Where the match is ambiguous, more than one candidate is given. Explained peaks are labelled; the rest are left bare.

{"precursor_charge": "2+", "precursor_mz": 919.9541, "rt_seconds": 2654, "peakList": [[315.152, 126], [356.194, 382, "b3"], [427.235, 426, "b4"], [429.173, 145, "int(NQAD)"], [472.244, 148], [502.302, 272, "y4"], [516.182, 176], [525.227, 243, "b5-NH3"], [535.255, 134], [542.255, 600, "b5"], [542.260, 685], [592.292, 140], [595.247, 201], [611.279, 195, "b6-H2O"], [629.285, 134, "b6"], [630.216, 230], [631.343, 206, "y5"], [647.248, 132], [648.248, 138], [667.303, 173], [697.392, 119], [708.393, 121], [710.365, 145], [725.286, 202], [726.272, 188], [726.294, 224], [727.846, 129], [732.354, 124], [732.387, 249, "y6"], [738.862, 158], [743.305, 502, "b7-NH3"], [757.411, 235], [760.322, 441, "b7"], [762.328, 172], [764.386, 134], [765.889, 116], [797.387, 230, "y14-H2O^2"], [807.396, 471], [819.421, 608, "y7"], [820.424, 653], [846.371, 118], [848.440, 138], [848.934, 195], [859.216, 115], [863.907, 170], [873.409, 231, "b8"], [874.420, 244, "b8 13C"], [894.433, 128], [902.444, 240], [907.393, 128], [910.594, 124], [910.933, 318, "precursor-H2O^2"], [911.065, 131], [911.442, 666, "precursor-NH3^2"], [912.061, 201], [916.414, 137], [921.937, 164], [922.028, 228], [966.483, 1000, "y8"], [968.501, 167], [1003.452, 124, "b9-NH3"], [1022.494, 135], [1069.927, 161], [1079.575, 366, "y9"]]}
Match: LNQADSMIFSTENQLK [secure]
Chemical formula: C78H127N21O28S | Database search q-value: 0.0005 | Organism: Phocaeicola dorei | Neutral mass: 1837.894 Da

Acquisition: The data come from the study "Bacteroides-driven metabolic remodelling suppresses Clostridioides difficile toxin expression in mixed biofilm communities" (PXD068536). The biological material was derived from Phocaeicola dorei CL02T00C15. Recorded for this sample: strain: CL02T00C15; medium: SAB+ broth. Cleaved with trypsin. What were the spectra measured on? timsTOF Pro.